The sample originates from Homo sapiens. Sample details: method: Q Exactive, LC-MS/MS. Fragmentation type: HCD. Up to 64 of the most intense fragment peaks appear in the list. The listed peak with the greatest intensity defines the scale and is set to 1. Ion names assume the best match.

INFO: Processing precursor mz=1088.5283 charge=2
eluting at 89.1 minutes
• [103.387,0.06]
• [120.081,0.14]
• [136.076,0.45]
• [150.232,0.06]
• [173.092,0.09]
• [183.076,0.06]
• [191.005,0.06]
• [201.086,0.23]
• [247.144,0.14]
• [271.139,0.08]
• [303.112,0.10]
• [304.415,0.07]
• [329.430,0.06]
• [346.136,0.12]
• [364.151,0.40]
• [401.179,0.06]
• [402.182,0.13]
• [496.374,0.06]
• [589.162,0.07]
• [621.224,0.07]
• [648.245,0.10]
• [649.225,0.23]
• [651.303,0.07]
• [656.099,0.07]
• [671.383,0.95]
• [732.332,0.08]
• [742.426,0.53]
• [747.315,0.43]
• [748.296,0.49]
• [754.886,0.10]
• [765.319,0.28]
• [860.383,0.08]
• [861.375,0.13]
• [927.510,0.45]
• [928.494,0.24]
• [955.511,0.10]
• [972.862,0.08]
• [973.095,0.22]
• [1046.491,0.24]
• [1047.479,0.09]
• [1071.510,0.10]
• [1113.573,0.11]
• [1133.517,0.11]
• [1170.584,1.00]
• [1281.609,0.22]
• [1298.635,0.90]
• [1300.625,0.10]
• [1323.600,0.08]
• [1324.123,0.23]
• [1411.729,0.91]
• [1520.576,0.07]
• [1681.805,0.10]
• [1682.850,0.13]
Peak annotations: 1170.584 (y12), 671.383 (y6), 1411.729 (y14), 1298.635 (y13), 742.426 (y7), 748.296 (b7-NH3), 927.510 (y9), 136.076 (imm Y), 747.315 (b7-H2O), 364.151 (b3), 765.319 (b7), 201.086 (b2), 649.225 (b6-NH3), 1281.609 (y13-NH3), 402.182 (internal MGNV), 861.375 (b8-NH3), 346.136 (b3-H2O), 1113.573 (y11), 648.245 (b6-H2O), 303.112 (internal MGN), 173.092 (a2), 271.139 (internal GNV), 860.383 (b8-H2O), 183.076 (b2-H2O)
Best match: EAYMGNVLQGGEGQAPTRQAV (0.90)
Mods: none | Mass error: +1.9 ppm | Intensity explained: 73% | Organism: Homo sapiens